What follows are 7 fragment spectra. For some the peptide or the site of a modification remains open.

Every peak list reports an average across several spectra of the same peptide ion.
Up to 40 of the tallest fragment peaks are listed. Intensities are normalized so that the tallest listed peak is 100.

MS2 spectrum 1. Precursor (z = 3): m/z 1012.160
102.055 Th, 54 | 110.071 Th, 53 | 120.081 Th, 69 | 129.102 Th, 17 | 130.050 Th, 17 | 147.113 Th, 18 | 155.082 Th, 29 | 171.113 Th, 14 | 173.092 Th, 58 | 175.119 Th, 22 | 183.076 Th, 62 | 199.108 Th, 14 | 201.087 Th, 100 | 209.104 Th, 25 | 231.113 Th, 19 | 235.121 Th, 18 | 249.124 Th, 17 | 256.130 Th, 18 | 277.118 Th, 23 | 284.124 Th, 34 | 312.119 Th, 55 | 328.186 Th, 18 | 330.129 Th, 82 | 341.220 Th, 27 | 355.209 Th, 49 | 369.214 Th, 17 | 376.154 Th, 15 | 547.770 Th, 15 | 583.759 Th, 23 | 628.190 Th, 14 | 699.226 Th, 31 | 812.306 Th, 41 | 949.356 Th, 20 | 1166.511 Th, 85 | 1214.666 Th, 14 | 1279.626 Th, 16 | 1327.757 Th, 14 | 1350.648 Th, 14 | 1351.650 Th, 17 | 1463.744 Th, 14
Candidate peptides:
#1 EAEFPTGIM(ox)LEQHAIAIPHC(hex)EAIHAK	low, 60%
#2 anything else	low, 40%
Interpreted peaks: 102.055: a1; 110.071: Imm-H; 120.081: Imm-F; 129.102: y1-H2O; 147.113: y1; 171.113: int GI; 173.092: a2; 183.076: b2-H2O; 199.108: int PT; 201.087: b2; 209.104: int HA; 235.121: int PH; 249.124: int EF-CO; 256.130: int PTG; 277.118: int EF; 312.119: b3-H2O; 330.129: b3; 355.209: y3; 369.214: int PTGI; 1279.626: y22++

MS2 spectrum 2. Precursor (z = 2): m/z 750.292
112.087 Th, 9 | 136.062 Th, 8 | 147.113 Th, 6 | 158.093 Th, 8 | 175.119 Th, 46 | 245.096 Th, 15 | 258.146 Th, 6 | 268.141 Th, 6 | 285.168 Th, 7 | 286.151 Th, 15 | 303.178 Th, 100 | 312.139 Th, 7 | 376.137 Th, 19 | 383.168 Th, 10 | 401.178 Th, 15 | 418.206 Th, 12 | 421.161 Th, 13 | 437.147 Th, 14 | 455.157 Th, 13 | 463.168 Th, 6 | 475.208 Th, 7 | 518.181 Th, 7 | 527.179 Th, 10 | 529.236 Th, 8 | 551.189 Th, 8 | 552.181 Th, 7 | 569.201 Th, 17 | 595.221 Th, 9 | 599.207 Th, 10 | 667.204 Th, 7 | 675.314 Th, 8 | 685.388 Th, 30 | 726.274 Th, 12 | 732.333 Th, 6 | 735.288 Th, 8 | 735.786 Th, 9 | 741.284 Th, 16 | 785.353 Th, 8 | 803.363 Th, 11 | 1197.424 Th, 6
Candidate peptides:
#1 GGESVNDQGAEDQR, carrying a potassium ion in place of a proton (+37.956 Da) at an undetermined site	high, 90%
Interpreted peaks: 112.087: Imm-R-NH3; 158.093: y1-NH3; 175.119: y1; 285.168: y2-H2O; 286.151: y2-NH3; 303.178: y2; 401.178: y3-NH3; 418.206: y3; 527.179: y9-NH3++; 529.236: y4-H2O; 675.314: y6; 741.284: precursor-H2O++; 785.353: y7-H2O; 803.363: y7; 1197.424: b12

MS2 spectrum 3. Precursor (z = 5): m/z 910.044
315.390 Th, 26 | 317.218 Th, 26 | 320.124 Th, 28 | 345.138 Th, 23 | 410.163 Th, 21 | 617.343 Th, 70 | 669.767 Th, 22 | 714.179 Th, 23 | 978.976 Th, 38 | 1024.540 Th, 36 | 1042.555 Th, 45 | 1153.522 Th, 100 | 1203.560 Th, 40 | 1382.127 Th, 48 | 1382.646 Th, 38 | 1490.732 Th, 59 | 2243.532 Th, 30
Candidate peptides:
#1 VVMEKPLGTSLATSQEINDQVGEYFEEC(cam)QVYRIDHYLGK	low, 60%
#2 anything else	low, 40%
Interpreted peaks: 317.218: y3; 345.138: int SQE; 617.343: y5; 978.976: y15++; 1024.540: b10-H2O; 1042.555: b10; 1153.522: y18++

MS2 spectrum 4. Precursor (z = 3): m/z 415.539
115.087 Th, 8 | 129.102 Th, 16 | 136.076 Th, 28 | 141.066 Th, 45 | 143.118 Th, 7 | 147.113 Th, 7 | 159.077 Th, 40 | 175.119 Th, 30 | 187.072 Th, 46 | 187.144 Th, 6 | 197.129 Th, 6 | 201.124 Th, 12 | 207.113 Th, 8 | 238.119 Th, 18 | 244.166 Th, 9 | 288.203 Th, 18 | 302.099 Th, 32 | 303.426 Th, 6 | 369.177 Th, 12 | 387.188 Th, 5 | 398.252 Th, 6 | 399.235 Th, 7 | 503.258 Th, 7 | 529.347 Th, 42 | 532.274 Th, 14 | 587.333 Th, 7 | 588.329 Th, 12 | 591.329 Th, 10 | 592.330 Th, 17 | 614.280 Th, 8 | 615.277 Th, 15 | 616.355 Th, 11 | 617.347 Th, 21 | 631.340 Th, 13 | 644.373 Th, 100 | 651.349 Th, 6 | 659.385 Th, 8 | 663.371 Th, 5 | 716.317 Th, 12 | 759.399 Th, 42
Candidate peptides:
#1 YADMLAM(ox)SAKK	low, 55%
#2 anything else	low, 45%
Interpreted peaks: 129.102: y1-H2O; 136.076: Imm-Y; 147.113: y1; 207.113: a2; 532.274: y10-H2O++; 651.349: y6

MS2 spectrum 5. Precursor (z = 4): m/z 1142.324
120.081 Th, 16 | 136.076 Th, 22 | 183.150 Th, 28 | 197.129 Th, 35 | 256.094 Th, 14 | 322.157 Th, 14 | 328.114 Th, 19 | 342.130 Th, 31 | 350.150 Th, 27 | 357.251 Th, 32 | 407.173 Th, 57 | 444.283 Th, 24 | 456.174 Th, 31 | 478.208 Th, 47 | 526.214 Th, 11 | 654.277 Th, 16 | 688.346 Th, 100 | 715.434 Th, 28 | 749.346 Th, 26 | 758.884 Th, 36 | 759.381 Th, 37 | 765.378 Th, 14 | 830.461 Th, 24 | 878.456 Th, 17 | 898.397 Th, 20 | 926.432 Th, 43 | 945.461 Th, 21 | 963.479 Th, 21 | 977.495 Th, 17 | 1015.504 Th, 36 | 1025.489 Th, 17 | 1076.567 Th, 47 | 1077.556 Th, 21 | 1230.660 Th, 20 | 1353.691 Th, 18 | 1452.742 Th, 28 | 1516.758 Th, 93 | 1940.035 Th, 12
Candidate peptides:
#1 YWGAPIPMVTLEDGTVMPTPDDQLPVILPEDVVM(ox)DGITSPIK	high, 90%
Interpreted peaks: 136.076: Imm-Y; 197.129: int PV; 322.157: a2; 328.114: int PDD; 342.130: int PED; 350.150: b2; 357.251: y3; 407.173: b3; 444.283: y4; 456.174: int PDDQ; 478.208: b4; 526.214: int PTPDD; 654.277: int PTPDDQ; 688.346: b6; 715.434: y7; 758.884: y14++; 759.381: y14++ isotope; 830.461: y8; 977.495: y9; 1015.504: b9; 1076.567: y10; 1077.556: y10 isotope; 1452.742: y14-CH4SO; 1516.758: y14

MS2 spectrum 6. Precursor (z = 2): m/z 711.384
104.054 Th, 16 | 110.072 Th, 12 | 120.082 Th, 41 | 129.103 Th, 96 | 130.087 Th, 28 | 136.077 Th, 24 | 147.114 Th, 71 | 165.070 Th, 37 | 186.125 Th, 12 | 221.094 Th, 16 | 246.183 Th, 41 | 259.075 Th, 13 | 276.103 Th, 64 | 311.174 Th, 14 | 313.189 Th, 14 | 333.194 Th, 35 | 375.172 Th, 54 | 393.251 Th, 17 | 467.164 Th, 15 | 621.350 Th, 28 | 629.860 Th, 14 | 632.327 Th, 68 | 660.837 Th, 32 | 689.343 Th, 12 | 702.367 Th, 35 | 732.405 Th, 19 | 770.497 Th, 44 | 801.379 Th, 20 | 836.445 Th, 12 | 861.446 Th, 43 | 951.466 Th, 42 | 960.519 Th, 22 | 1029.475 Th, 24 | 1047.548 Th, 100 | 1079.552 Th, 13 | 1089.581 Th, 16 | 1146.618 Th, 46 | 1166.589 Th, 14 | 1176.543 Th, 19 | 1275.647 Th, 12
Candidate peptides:
#1 YGMDGKPIKVWK	very high, 99%
Interpreted peaks: 104.054: Imm-M; 129.103: y1-H2O; 130.087: y1-NH3; 136.077: Imm-Y; 147.114: y1; 221.094: b2; 333.194: y2; 375.172: b7++; 467.164: b4; 621.350: y11-NH3++; 629.860: y11++; 770.497: y6; 1089.581: b10; 1275.647: b11

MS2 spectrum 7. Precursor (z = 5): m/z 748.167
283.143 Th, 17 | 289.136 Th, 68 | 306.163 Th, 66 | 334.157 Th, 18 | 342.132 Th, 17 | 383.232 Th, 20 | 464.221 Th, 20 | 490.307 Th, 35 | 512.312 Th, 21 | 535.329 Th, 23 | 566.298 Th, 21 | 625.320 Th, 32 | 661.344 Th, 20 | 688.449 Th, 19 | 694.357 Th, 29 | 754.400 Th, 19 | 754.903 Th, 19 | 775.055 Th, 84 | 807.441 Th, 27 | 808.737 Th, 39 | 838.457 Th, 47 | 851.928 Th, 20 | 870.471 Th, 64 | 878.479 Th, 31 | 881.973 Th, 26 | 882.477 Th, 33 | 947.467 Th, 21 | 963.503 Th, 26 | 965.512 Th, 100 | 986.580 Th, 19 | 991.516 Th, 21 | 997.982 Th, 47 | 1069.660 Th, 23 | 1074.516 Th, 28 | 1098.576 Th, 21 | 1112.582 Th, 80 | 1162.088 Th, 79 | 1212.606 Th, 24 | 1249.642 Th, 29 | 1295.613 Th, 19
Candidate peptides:
#1 WFNESKGFGFITPEDGSKDVFVHFSAIQTNGFK	high, 90%
Interpreted peaks: 306.163: a2; 334.157: b2; 342.132: int PED; 566.298: y5; 625.320: y11++; 661.344: y18+++; 694.357: y6; 775.055: y21+++; 807.441: y7; 808.737: y22+++; 878.479: y8; 965.512: y9; 991.516: y18++; 1112.582: y10; 1162.088: y21++; 1212.606: y22++; 1249.642: y11

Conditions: Organism(s): Escherichia coli. Acquired with HCD fragmentation.